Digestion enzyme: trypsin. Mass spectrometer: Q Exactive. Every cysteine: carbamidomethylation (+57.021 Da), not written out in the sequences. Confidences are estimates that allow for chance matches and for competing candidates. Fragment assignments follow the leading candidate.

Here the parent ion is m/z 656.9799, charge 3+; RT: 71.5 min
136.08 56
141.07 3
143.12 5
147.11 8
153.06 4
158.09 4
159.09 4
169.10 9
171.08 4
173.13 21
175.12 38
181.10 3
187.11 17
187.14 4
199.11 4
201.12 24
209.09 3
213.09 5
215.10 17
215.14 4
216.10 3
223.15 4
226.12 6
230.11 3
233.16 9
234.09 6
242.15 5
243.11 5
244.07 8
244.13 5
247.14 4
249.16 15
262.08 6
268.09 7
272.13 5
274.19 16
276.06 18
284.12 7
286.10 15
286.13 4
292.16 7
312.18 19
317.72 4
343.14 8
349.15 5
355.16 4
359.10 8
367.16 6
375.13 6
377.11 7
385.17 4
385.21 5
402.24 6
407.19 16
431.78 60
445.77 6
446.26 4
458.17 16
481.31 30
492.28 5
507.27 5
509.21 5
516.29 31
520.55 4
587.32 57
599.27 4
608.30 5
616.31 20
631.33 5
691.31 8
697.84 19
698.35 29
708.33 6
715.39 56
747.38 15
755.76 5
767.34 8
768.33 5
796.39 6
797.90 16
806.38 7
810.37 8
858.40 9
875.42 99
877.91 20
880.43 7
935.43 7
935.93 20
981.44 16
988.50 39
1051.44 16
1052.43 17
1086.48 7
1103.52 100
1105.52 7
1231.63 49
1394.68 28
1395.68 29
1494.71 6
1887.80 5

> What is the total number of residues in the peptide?
Residues: 16.

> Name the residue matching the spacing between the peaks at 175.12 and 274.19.
A gap of 99.07 fits valine (V), residue mass 99.07.

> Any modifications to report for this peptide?
Modifications to report: none.

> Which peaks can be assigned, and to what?
175.12 → y1 +R
274.19 → y2 +V
402.24 → y3 +Q
516.29 → y4 +N
587.32 → y5 +A
715.39 → y6 +Q
875.42 → y7 +C
988.50 → y8 +I
1103.52 → y9 +D
1231.63 → y10 +K
616.31 → y10++
1394.68 → y11 +Y
697.84 → y11++
747.38 → y12++ +V
797.90 → y13++ +T
877.91 → y14++ +C
935.43 → y15++ +D
215.10 → b2 +VD
375.13 → b3 +C
981.44 → b8
158.09 → y1-NH3
385.21 → y3-NH3
698.35 → y6-NH3
858.40 → y7-NH3
1086.48 → y9-NH3
458.17 → b4-H2O
187.11 → a2
173.13 → internal-TV-CO
201.12 → internal-TV
234.09 → internal-CT-CO
243.11 → internal-NQ
244.07 → internal-CT-H2O
244.13 → internal-KD
262.08 → internal-CT
276.06 → internal-DC
292.16 → internal-YK
359.10 → internal-DCT-H2O
377.11 → internal-DCT
407.19 → internal-YKD
492.28 → internal-TVYK
136.08 → imm Y
1395.68 → y11 13C

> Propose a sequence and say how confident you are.
1. VDCTVYKDICQANQVR (99%)